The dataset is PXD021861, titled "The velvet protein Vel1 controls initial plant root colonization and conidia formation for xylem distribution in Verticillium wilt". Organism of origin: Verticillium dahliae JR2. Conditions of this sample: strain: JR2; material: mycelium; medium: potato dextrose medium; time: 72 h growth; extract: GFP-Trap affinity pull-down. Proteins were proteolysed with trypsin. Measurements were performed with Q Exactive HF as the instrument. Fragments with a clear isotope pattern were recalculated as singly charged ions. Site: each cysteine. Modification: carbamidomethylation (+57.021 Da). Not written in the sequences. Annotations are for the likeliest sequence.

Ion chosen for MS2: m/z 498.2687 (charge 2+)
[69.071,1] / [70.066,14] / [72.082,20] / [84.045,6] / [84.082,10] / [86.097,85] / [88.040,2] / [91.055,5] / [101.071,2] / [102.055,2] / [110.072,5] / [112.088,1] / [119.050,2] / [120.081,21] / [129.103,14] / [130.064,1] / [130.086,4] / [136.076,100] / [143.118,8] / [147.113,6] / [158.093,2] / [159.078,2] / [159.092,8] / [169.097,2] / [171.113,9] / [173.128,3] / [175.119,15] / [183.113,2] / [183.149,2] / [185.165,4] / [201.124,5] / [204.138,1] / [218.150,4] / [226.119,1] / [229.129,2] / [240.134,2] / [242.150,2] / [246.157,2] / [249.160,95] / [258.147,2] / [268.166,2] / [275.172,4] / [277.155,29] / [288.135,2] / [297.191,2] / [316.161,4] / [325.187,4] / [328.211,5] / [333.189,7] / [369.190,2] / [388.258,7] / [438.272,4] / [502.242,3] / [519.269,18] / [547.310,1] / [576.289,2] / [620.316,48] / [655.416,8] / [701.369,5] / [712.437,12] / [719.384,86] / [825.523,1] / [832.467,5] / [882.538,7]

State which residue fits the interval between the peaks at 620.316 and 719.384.
Subtraction gives 99.068, which matches the residue mass of valine (V) (99.068).

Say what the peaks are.
Y immonium = 136.076, a2 = 249.160, y6 = 719.384, L/I immonium = 86.097, y5 = 620.316, b2 = 277.155, V immonium = 72.082, y4 = 519.269, y1 = 175.119, W immonium = 159.092, y3 = 333.189, y7 = 832.467, VT internal = 201.124, y6-H2O = 701.369, y3-NH3 = 316.161, VT-CO internal = 173.128, y4-NH3 = 502.242, y1-NH3 = 158.093, TW internal = 288.135, VT-H2O internal = 183.113, y2-NH3 = 229.129, SA internal = 159.078, y2 = 246.157, R-NH3 immonium = 112.088

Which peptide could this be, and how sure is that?
YIVTWSAR
Certainty: 0.99